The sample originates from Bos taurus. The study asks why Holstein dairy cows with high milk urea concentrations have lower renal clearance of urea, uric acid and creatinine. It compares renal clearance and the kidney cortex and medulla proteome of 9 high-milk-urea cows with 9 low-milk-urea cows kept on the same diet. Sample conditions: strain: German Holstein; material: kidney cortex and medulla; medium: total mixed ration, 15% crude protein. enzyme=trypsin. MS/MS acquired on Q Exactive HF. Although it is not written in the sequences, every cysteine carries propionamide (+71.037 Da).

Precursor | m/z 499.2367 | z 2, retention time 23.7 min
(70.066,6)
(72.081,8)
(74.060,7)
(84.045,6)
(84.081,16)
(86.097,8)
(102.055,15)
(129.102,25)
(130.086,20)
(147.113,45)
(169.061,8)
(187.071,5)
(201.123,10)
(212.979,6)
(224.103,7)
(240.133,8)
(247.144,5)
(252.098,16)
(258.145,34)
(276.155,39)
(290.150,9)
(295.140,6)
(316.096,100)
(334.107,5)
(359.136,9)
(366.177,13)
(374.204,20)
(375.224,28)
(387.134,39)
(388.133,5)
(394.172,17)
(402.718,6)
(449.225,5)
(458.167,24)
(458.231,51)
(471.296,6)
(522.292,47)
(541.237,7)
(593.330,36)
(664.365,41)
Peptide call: EGM(+15.99)AAFVEK, probability 99%
Mods: oxidation on M3; Elemental formula: C43H68N10O15S; Calculated monoisotopic mass: 996.4586 Da; Precursor error: +0.2 ppm; Share of listed intensity explained: 72%; Backbone bonds with an ion: 7 of 8; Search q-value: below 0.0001; From protein: Enoyl-CoA hydratase, mitochondrial (ECHS1, Q58DM8); Residues: 274-282; Organism: Bos taurus; Observed mass: 996.459 Da
Peaks accounted for: 147.113 -> y1 +K, 276.155 -> y2 +E, 375.224 -> y3 +V, 522.292 -> y4 +F, 593.330 -> y5 +A, 664.365 -> y6 +A, 187.071 -> b2 +EG, 334.107 -> b3 +M(+15.99), 129.102 -> y1-H2O, 130.086 -> y1-NH3, 258.145 -> y2-H2O, 169.061 -> b2-H2O, 316.096 -> b3-H2O, 387.134 -> b4-H2O, 458.167 -> b5-H2O, 102.055 -> a1, 247.144 -> internal FV, 290.150 -> internal AAF, 72.081 -> imm. V, 84.045 -> imm. E-H2O, 84.081 -> imm. K-NH3